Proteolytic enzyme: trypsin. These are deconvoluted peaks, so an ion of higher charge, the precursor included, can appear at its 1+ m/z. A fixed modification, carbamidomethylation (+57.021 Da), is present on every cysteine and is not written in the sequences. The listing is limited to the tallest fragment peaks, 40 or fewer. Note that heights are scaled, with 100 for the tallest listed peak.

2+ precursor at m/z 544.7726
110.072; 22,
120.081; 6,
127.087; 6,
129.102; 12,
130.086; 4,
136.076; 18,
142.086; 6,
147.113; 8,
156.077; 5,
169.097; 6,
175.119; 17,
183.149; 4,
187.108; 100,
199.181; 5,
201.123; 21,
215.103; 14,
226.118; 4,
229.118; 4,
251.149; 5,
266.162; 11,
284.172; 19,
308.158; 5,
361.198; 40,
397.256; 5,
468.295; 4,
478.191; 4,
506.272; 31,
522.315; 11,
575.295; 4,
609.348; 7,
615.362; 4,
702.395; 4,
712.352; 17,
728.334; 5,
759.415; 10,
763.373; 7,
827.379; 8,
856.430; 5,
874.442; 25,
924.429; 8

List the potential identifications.
- DVDGSFALHK [confident, 99%]

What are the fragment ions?
- 187.11: a2
- 874.44: y8
- 110.07: immonium H
- 284.17: y2
- 215.10: b2
- 129.10: y1-H2O
- 266.16: y2-H2O
- 759.42: y7
- 147.11: y1
- 924.43: b9-H2O
- 120.08: immonium F
- 251.15: int. LH
- 856.43: y8-H2O
- 397.26: y3
- 702.40: y6
- 130.09: y1-NH3
- 468.30: y4
- 615.36: y5